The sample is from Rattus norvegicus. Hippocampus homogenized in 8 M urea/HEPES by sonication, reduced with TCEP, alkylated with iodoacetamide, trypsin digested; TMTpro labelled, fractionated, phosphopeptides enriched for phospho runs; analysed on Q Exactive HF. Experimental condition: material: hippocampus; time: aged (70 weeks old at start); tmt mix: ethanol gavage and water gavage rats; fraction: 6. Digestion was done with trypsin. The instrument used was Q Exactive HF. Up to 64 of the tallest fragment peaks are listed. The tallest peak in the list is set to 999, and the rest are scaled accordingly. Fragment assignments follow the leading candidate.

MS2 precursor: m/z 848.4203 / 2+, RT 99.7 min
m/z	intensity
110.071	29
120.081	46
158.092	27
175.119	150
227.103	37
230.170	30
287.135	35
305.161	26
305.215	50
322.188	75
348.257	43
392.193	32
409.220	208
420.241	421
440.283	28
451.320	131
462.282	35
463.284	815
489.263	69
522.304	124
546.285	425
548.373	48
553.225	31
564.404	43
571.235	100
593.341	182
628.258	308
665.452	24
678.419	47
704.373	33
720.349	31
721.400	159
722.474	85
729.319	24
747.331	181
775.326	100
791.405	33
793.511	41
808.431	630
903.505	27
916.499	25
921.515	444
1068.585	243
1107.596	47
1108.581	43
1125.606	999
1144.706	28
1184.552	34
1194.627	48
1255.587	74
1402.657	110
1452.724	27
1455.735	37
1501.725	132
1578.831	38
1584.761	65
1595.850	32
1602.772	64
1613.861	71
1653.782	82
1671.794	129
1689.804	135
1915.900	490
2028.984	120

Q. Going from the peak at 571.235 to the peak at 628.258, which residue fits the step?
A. The gap is 57.023, which matches glycine (G), residue mass 57.021.

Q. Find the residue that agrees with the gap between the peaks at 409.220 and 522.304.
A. The step is 113.084; leucine or isoleucine (L/I) has residue mass 113.084 and matches it.

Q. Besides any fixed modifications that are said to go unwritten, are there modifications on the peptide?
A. Yes; a TMTpro tag on the N-terminus and trioxidation on C2.

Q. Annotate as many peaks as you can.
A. {"175.119": "y_1 +R", "322.188": "y_2 +F", "409.220": "y_3 +S", "522.304": "y_4 +L", "593.341": "y_5 +A", "721.400": "y_6 +Q", "808.431": "y_7 +S", "921.515": "y_8 +L", "1068.585": "y_9 +F", "1125.606": "y_10 +G", "420.241": "b_1 +[TMTpro]-D", "571.235": "b_2 +C[Trioxidation]", "628.258": "b_3 +G", "775.326": "b_4 +F", "158.092": "y_1-NH3", "305.161": "y_2-NH3", "392.193": "y_3-NH3", "704.373": "y_6-NH3", "791.405": "y_7-NH3", "903.505": "y_8-H2O", "1107.596": "y_10-H2O", "1108.581": "y_10-NH3", "553.225": "b_2-H2O", "747.331": "a_4", "287.135": "int SQA", "120.081": "immonium F", "305.215": "intact tag"}

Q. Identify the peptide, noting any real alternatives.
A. [TMTpro]-DC[Trioxidation]GFLSQALSFR - 0.90

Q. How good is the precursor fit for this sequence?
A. The calculated m/z is 848.4202, so the error is +0.1 ppm.

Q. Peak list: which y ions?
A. y1, y2, y3, y4, y5, y6, y7, y8, y9 and y10.

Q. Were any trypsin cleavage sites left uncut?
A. No, none.